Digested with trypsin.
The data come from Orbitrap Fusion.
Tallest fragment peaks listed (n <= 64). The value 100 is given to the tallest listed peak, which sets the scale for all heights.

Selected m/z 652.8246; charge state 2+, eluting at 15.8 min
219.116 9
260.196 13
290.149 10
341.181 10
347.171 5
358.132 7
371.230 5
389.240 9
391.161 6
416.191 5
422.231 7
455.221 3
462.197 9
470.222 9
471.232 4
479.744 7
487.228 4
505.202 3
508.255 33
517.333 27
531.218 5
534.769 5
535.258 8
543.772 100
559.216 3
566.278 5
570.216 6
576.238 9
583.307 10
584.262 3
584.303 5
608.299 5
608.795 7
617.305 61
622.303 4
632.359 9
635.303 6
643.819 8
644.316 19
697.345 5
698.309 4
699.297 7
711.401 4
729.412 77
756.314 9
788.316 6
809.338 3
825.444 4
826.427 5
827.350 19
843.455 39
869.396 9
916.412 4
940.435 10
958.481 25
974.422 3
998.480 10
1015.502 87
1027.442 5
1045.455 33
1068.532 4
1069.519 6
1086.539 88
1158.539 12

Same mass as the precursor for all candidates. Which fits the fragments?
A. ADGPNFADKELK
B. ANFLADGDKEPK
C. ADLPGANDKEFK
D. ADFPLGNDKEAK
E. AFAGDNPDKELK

Candidate E: AFAGDNPDKELK. Matches (b and y ions) = 9 for A, 2 for B, 2 for C, 4 for D and 22 for E.

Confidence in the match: 99%
Assigned peaks: 260.196 is y2, 389.240 is y3, 517.333 is y4, 632.359 is y5, 729.412 is y6, 843.455 is y7, 422.231 is y7++, 958.481 is y8, 479.744 is y8++, 1015.502 is y9, 508.255 is y9++, 1086.539 is y10, 543.772 is y10++, 617.305 is y11++, 290.149 is b3, 347.171 is b4, 462.197 is b5, 576.238 is b6, 788.316 is b8, 916.412 is b9, 1045.455 is b10, 1158.539 is b11, 371.230 is y3-H2O, 711.401 is y6-H2O, 825.444 is y7-H2O, 826.427 is y7-NH3, 471.232 is y8-NH3++, 998.480 is y9-NH3, 1068.532 is y10-H2O, 1069.519 is y10-NH3, 534.769 is y10-H2O++, 535.258 is y10-NH3++, 608.299 is y11-H2O++, 608.795 is y11-NH3++, 559.216 is b6-NH3, 1027.442 is b10-H2O, 643.819 is prec-H2O++, 644.316 is prec-NH3++, 341.181 is internal-PDK, 358.132 is internal-AGDN, 391.161 is internal-FAGD, 455.221 is internal-NPDK, 470.222 is internal-PDKE, 583.307 is internal-PDKEL